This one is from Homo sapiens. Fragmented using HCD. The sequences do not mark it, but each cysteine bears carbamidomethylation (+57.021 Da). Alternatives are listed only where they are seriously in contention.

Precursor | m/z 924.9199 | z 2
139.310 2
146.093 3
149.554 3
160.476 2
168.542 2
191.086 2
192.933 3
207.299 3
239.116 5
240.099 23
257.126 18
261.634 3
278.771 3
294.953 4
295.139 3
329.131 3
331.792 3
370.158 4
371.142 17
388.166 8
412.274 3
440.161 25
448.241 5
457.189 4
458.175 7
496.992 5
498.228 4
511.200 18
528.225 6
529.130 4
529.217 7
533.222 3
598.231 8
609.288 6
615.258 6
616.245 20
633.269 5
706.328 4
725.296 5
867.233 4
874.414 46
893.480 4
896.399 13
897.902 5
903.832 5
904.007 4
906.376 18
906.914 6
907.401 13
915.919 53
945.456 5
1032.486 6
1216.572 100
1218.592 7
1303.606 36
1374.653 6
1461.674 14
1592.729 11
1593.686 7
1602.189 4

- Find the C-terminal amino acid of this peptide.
  K, lysine.

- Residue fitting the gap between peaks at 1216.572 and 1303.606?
  The residue mass of serine (S) is 87.032, which matches the gap of 87.034.

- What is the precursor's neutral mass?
  1847.825 Da. Working: subtract the proton mass 1.00728 from the m/z, then multiply by 2.

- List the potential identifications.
  QQMSASPSSAPAEEATEK
Certainty: confident

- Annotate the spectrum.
  239.12 is b2-H2O, 240.10 is b2-NH3, 257.13 is b2, 370.16 is b3-H2O, 371.14 is b3-NH3, 388.17 is b3, 448.24 is y4, 457.19 is b4-H2O, 458.18 is b4-NH3, 528.23 is b5-H2O, 615.26 is b6-H2O, 616.25 is b6-NH3, 633.27 is b6, 706.33 is y6, 874.41 is y8, 915.92 is prec-H2O++, 945.46 is y9, 1032.49 is y10, 1216.57 is y12, 1303.61 is y13, 1374.65 is y14, 1461.67 is y15, 1592.73 is y16

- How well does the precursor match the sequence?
  Theory gives m/z 924.9176; the error is then +2.4 ppm.

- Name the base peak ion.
  Peak m/z 1216.572 -> y12: the last 12 residues (PSSAPAEEATEK), charge 1+.

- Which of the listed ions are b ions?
  b2, b3 and b6.